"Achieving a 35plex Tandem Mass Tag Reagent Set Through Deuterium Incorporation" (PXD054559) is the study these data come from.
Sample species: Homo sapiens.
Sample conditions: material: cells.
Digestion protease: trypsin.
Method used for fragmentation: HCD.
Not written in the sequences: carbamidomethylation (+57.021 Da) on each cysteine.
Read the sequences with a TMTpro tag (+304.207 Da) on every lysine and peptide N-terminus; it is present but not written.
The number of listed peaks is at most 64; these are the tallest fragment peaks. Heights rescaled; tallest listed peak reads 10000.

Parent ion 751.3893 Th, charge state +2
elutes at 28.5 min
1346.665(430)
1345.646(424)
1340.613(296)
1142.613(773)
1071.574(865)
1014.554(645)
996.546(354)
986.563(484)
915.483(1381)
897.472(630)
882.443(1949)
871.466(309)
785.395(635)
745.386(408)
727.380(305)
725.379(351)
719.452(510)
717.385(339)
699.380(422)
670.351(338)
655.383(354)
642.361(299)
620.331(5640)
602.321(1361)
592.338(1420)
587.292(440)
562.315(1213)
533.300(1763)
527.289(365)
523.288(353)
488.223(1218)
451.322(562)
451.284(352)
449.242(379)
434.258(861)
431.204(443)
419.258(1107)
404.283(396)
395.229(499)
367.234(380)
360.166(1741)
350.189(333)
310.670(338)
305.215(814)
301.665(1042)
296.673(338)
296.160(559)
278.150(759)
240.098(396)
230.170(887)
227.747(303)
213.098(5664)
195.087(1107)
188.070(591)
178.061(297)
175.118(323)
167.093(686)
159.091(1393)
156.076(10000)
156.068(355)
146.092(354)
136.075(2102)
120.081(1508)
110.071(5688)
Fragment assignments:
- y1 +H, 156.076
- y2 +G, 213.098
- y3 +F, 360.166
- y4 +A, 431.204
- y5 +G, 488.223
- y6 +V, 587.292
- y8 +PT, 785.395
- y9 +P, 882.443
- b1 +N, 419.258
- b2 +N, 533.300
- b3 +S, 620.331
- b4 +P, 717.385
- b6 +PT, 915.483
- b7 +V, 1014.554
- b8 +G, 1071.574
- b9 +A, 1142.613
- y2-H2O, 195.087
- b3-H2O, 602.321
- b4-H2O, 699.380
- b6-H2O, 897.472
- b7-H2O, 996.546
- a3, 592.338
- a7, 986.563
- internal PPT-H2O, 278.150
- internal PPT, 296.160
- internal PPTV, 395.229
- internal PPTVGA, 523.288
- Imm-H, 110.071
- Imm-F, 120.081
- whole tag, 305.215
Peptide candidates: {"NNSPPTVGAFGH": "high, 99%"}
Formula: C60[13C]7H101N17[15N]2O20 | Mass error: -0.4 ppm | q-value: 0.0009 | Protein: Ankyrin repeat and LEM domain-containing protein 2 (ANKLE2, Q86XL3) | Location: 660-671 | Protein's organism: Homo sapiens | Precursor neutral mass: 1500.764 Da | Specificity: one end was not made by the enzyme